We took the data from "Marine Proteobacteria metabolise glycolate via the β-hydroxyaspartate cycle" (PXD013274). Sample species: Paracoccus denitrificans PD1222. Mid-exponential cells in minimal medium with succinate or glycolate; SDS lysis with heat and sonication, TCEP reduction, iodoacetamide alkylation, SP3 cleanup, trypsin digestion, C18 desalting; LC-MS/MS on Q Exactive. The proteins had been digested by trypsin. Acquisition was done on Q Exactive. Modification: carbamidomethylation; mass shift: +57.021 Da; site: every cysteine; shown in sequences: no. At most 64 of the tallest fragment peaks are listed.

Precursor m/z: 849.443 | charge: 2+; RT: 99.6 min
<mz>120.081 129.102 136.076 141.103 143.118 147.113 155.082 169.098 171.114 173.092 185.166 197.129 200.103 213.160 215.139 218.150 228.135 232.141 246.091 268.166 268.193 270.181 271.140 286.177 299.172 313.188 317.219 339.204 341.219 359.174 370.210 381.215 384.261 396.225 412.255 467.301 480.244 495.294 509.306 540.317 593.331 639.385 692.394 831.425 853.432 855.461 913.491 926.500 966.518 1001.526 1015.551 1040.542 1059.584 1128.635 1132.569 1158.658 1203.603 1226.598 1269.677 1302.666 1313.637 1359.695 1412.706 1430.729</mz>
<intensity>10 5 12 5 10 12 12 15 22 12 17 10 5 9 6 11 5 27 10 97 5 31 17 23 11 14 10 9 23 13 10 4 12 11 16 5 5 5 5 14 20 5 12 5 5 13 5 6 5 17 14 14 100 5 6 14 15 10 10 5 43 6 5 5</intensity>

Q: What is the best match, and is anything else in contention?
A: APVAGVAMGLILEEDGR
Est. probability: 90%

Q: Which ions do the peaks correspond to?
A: 232.141 is y2 | 831.425 is y7 | 1001.526 is y9 | 1132.569 is y10 | 1203.603 is y11 | 1302.666 is y12 | 1359.695 is y13 | 1430.729 is y14 | 169.098 is b2 | 268.166 is b3 | 339.204 is b4 | 396.225 is b5 | 495.294 is b6 | 926.500 is y8-18 | 141.103 is a2 | 467.301 is a6 | 228.135 is internal VAG | 299.172 is internal AGVA | 359.174 is internal GVAM
Probably mixed in: ATLVSDANAYVFEVAK (2+), giving 147.113 is y1 | 173.092 is b2 | 218.150 is y2 | 286.177 is b3 | 317.219 is y3 | 593.331 is y5 | 855.461 is y7 | 1040.542 is y9 | 1313.637 is y12 | 1412.706 is y13